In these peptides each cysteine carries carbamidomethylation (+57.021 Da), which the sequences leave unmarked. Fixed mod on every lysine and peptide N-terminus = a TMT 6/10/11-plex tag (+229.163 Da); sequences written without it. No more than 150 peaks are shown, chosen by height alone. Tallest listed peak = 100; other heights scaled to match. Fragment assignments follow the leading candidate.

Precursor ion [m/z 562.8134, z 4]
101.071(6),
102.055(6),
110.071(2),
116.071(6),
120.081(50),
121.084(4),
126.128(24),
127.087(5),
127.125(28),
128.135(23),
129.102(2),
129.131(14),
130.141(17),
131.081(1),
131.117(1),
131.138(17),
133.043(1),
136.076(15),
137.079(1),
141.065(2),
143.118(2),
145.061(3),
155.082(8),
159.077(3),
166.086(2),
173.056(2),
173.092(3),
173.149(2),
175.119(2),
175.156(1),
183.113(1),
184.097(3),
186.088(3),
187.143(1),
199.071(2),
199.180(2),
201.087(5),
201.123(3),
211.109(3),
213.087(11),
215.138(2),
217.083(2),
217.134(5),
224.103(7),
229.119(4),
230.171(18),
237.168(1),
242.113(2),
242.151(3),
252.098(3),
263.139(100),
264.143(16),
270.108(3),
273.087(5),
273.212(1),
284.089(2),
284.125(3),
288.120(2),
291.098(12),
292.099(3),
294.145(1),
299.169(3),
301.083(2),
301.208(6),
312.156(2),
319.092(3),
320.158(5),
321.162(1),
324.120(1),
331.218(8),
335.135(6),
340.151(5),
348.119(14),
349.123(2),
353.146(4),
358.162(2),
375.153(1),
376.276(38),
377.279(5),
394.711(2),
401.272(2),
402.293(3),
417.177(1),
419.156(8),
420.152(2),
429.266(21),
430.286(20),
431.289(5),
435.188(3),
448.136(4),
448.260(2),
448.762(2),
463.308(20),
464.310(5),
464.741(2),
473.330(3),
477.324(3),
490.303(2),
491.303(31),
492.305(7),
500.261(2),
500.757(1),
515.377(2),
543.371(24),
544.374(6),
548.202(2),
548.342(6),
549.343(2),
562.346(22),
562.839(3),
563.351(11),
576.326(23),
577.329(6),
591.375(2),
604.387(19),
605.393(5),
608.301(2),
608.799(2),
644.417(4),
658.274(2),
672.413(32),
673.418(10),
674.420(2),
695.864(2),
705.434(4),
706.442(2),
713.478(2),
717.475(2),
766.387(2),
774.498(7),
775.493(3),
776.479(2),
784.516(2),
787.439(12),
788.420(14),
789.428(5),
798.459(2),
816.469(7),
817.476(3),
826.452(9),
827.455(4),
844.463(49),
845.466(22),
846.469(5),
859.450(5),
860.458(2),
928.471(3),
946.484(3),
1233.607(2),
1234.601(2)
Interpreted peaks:
376.276,y1 +K
491.303,y2 +D
604.387,y3 +I
717.475,y4 +L
774.498,y5 +G
301.208,b1 +A
429.266,b2 +Q
576.326,b3 +F
788.420,b5 +PD
859.450,b6 +A
946.484,b7 +S
1233.607,b10 +ATD
928.471,b7-H2O
273.212,a1
401.272,a2
548.342,a3
270.108,internal ATD-H2O
284.125,internal PDA
288.120,internal ATD
299.169,internal LQG
375.153,internal SATD
101.071,Imm-Q
120.081,Imm-F
230.171,cleaved tag
126.128,tag reporter
127.125,tag reporter
128.135,tag reporter
129.131,tag reporter
130.141,tag reporter
131.138,tag reporter
121.084,Imm-F M+1
377.279,y1 M+1
492.305,y2 M+1
549.343,a3 M+1
577.329,b3 M+1
605.393,y3 M+1
789.428,b5 M+1
860.458,b6 M+1
1234.601,b10 M+1
Proposed sequence: AQFPDASATDLQGLIDK (0.99)
Modified residues: only the fixed ones
Chemical formula: C94[13C]8H164N22[15N]2O32
Calculated monoisotopic mass: 2247.2153 Da
Bond coverage: 12 of 16
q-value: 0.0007
Species: Canis lupus
Precursor neutral mass: 2247.224 Da

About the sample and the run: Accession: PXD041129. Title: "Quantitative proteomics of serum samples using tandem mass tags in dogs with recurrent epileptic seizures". The sample derives from Canis lupus. The enzyme used for digestion was trypsin. Instrument used: Q Exactive.